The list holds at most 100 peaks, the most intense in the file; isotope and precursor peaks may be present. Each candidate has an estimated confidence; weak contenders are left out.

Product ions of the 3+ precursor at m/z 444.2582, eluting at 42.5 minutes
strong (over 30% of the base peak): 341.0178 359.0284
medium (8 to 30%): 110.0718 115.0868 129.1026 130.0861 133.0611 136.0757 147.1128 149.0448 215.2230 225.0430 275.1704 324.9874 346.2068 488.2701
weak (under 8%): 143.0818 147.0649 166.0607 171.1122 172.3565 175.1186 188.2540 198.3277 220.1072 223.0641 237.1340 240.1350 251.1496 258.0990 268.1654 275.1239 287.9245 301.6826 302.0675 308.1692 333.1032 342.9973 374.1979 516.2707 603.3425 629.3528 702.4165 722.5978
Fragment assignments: 110.07: imm. H; 115.09: a2; 129.10: y1-H2O; 130.09: y1-NH3; 143.08: b2; 147.11: y1; 275.17: y3; 308.17: int. AVH; 346.21: y4; 488.27: a5; 516.27: b5; 603.34: y7; 629.35: b6; 702.42: y8
Proposed peptide: AAVHHLVGSLAGAK
Est. probability: 0.99
Competing matches: -
Chemical formula: C59H99N19O16 | Calculated mass: 1329.7517 Da | Precursor error: +0.8 ppm | Matched intensity: 27% | Bond coverage: 7 of 13 | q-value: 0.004 | Source protein: Dihydropteridine reductase (A0A4D5S0L5) | Location: 150-163 | Species: Ixodes scapularis | Observed mass: 1329.753 Da

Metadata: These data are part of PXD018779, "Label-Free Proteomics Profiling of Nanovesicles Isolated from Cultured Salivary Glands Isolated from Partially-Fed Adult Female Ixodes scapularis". Material from Ixodes scapularis was analysed. Digestion enzyme: trypsin. Acquisition was done on Q Exactive HF.